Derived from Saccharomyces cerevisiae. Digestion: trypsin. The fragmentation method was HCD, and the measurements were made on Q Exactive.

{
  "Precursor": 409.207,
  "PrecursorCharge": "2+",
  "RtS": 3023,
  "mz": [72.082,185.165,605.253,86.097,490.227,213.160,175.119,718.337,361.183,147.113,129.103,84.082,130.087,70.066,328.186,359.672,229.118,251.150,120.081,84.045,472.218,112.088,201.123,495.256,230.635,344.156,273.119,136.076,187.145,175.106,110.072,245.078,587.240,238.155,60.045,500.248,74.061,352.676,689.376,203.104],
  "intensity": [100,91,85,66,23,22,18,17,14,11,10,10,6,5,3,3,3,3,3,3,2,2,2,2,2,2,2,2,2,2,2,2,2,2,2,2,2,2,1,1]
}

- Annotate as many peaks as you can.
  y_1+ = 175.119; y_3+ = 361.183; y_4+ = 490.227; y_5+ = 605.253; y_6+ = 718.337; y_6++ = 359.672; b_2+ = 213.160; b_3+ = 328.186; y_2-NH3+ = 273.119; y_3-NH3+ = 344.156; y_4-H2O+ = 472.218; y_5-H2O+ = 587.240; a_2+ = 185.165; int(LD-CO) = 201.123; int(LD) = 229.118; int(DE) = 245.078; imm. V = 72.082; imm. E-H2O = 84.045; imm. L/I = 86.097; imm. R-NH3 = 112.088

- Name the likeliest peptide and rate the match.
  VLDEADR
How sure: 99%

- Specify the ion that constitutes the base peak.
  m/z 72.082 is assigned as imm. V, that is, the immonium ion of valine.

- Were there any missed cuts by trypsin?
  None were missed.

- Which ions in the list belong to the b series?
  b2 and b3.

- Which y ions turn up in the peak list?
  y1, y3, y4, y5 and y6.